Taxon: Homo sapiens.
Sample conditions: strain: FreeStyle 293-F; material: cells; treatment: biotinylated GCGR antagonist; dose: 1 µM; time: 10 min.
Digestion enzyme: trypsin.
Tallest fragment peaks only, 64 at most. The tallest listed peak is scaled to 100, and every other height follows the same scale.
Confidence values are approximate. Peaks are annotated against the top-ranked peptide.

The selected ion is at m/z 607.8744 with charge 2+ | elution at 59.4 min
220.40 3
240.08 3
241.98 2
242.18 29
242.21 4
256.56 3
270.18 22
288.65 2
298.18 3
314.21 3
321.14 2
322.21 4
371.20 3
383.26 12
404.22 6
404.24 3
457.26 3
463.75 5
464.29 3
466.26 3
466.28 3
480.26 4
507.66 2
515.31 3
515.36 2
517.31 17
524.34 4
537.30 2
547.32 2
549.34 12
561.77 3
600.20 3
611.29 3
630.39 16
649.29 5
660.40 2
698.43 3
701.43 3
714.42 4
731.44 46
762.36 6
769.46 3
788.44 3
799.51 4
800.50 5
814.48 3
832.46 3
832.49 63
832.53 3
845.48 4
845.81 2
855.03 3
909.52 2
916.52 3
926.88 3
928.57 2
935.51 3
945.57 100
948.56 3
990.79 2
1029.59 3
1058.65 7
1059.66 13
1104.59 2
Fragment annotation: 404.22 (y4) | 517.31 (y5 +I) | 630.39 (y6 +L) | 731.44 (y7 +T) | 832.49 (y8 +T) | 945.57 (y9 +I) | 1058.65 (y10 +L) | 270.18 (b2 +(+57.02)-VL) | 383.26 (b3 +I) | 714.42 (y7-NH3) | 814.48 (y8-H2O) | 464.29 (y9-H2O++) | 242.18 (a2)
Best hit: (+57.02)-VLITTLITAGR
How sure: 85%
Calculated monoisotopic mass: 1213.7394 Da
Precursor error: -4.3 ppm
Bond coverage: 7 of 10
Protein: Helicase MOV-10 (MOV10, Q9HCE1)
Position in protein: 618-628
Organism: Homo sapiens